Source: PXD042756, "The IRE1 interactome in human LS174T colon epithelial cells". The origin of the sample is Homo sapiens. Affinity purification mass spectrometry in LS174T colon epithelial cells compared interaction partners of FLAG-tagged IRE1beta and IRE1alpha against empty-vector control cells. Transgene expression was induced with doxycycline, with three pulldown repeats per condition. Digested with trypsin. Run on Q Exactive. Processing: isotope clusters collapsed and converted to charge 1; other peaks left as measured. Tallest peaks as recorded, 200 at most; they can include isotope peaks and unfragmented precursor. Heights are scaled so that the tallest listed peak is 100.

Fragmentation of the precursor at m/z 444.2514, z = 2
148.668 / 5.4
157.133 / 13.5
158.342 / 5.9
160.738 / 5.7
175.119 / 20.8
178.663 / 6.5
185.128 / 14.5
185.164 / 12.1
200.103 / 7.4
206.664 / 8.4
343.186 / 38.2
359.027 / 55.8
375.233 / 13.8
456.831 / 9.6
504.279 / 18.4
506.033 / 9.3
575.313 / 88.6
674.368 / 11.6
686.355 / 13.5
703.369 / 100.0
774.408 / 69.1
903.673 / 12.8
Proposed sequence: IAQAESLR
Certainty: 99%
Formula: C37H66N12O13 | Precursor error: +1.1 ppm | Matched intensity: 74% | Bonds covered: 6 of 7 | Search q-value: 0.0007 | Protein match: Small ribosomal subunit protein uS3 (RPS3, P23396) | Residues: 99-106 | Species: Homo sapiens | Precursor neutral mass: 886.488 Da
Peak identities: y(1) (175.119) | y(3) (375.233) | y(4) (504.279) | y(5) (575.313) | y(6) (703.369) | y(7) (774.408) | b(2) (185.128) | y(6)-NH3 (686.355) | y(6)-H2O^2 (343.186) | a(2) (157.133) | internal AQ (200.103)